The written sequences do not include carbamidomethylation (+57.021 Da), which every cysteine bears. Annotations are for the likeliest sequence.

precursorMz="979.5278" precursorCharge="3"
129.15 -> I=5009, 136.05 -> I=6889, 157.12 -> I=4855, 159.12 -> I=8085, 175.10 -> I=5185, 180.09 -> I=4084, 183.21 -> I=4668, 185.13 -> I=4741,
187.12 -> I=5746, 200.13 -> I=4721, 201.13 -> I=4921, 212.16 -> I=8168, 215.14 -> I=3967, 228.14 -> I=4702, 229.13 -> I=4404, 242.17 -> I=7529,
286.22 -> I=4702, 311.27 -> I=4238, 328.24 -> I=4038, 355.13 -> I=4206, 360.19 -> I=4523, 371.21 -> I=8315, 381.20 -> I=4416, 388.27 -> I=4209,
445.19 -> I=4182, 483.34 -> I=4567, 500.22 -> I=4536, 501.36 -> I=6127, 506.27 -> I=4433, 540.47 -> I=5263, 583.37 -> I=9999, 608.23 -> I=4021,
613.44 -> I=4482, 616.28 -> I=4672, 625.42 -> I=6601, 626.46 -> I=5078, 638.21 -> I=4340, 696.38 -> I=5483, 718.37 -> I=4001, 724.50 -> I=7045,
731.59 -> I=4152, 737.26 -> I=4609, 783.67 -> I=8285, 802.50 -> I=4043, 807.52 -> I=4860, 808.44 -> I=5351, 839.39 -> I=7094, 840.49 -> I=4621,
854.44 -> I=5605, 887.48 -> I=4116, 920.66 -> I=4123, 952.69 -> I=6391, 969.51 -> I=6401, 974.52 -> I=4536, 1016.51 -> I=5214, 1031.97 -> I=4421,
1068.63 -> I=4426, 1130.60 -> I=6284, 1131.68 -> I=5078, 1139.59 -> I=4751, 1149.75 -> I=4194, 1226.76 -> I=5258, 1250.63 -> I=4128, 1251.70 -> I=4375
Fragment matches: y4 388.27, y5 501.36, y6 616.28, y9 887.48, y12 1130.60, b3^2 200.13, b5 625.42, b6 724.50, b11^2 613.44, b14^2 783.67, y2-18 242.17, y5-18 483.34, a3 371.21, a1 or y1-18 129.15, y12 isotope 1131.68
Sequence: RNQLLVDLGSELNLGAIDGAAEADLGALK, probability 99%
Modifications: none; Elemental formula: C126H214N36O44; Precursor mass error: +0.0 ppm; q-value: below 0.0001; From protein: Fatty acid synthase (MSMEI_4637, I7GCU8); Location: 1831-1859; Organism: Mycolicibacterium smegmatis; Measured neutral mass: 2935.562 Da

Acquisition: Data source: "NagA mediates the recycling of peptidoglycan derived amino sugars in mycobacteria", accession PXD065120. In terms of species, the sample is from Mycolicibacterium smegmatis. Recorded for this sample: material: whole cells; medium: Middlebrook 7H9; time: mid-exponential phase (OD600 0.8); genotype: nagA deletion mutant. enzyme=trypsin. Instrument of acquisition: Orbitrap Fusion. Low-resolution MS/MS; allow 0.5 m/z on fragment masses.